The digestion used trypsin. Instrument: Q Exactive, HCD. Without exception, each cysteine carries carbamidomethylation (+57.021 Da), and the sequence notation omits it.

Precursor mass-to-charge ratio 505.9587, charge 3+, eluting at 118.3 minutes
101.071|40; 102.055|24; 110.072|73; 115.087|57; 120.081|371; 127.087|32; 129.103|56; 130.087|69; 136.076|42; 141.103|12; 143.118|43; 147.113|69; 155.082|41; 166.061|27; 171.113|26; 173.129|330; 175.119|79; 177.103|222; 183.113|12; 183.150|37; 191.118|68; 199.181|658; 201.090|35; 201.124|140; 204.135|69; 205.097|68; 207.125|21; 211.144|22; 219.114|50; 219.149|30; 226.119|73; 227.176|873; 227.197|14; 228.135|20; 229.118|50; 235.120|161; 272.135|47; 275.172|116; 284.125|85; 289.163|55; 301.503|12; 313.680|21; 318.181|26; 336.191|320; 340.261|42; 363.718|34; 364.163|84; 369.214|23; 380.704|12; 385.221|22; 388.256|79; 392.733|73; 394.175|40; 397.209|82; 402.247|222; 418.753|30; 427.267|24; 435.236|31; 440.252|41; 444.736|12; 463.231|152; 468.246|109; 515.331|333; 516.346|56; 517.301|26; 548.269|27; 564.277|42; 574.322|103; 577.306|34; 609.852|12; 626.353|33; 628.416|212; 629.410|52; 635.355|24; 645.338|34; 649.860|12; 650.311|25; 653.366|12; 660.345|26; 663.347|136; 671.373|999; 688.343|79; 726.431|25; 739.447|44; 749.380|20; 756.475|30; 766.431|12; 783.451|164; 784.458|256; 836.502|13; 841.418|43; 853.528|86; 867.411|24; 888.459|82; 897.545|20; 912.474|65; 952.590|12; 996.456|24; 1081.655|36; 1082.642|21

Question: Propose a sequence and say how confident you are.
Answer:
  SIPHEVPQILINR - 0.99

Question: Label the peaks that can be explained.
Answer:
515.331,y4
173.129,a2
402.247,y3
628.416,y5
463.231,internal PHEV
201.124,b2
663.347,b6
853.528,y7
364.163,internal PHE
888.459,b8
688.343,internal PHEVPQ
175.119,y1
110.072,imm H
289.163,y2
272.135,y2-NH3
739.447,y6-NH3
340.261,internal ILI
564.277,b5
101.071,imm Q
645.338,b6-H2O
435.236,b4
756.475,y6
418.753,y7-NH3²⁺
102.055,imm E
635.355,a6
427.267,y7²⁺
385.221,y3-NH3
836.502,y7-NH3
380.704,b7²⁺
609.852,y10²⁺
649.860,y11-NH3²⁺
444.736,b8²⁺
183.113,b2-H2O
952.590,y8

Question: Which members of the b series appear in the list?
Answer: b2, b4, b5, b6, b7 and b8.